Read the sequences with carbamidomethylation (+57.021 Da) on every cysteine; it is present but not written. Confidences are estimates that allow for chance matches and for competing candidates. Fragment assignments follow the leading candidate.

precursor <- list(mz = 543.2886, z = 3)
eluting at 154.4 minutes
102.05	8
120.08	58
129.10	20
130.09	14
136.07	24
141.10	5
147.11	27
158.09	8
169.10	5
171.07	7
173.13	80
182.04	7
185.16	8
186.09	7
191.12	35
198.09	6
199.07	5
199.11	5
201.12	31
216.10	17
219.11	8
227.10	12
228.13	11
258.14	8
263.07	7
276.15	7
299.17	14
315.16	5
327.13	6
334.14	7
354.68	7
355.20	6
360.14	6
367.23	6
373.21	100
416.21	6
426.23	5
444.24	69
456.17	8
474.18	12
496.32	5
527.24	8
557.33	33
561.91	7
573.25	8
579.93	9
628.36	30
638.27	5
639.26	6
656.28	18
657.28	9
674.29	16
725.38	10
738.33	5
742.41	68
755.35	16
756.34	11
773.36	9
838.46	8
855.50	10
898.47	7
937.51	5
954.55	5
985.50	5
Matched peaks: 147.11: y1 +K | 276.15: y2 +E | 373.21: y3 +P | 444.24: y4 +A | 557.33: y5 +I | 628.36: y6 +A | 742.41: y7 +N | 855.50: y8 +I | 201.12: b2 +SI | 315.16: b3 +N | 416.21: b4 +T | 674.29: b6 +EE | 773.36: b7 +V | 129.10: y1-H2O | 130.09: y1-NH3 | 258.14: y2-H2O | 355.20: y3-H2O | 426.23: y4-H2O | 725.38: y7-NH3 | 838.46: y8-NH3 | 527.24: b5-H2O | 656.28: b6-H2O | 755.35: b7-H2O | 756.34: b7-NH3 | 173.13: a2 | 141.10: internal-AP-CO | 158.09: internal-NA-CO | 169.10: internal-AP | 186.09: internal-NA | 198.09: internal-NT-H2O | 199.11: internal-PE-CO | 216.10: internal-NT | 227.10: internal-PE | 228.13: internal-IN | 299.17: internal-INA | 360.14: internal-TEE | 474.18: internal-NTEE | 102.05: imm E
Assignment: SINTEEVINAIAPEK
Reliability: almost certain, 99%
Modifications: none
Elemental formula: C70H118N18O26
Calculated monoisotopic mass: 1626.8465 Da
Error: -1.5 ppm
Matched intensity: 73%
Organism: Homo sapiens

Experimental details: Taxonomy: Homo sapiens. Sample conditions: material: colorectal tissue, microdissected cells (FFPE); clinical group: adenoma. MS2 fragmentation method: HCD.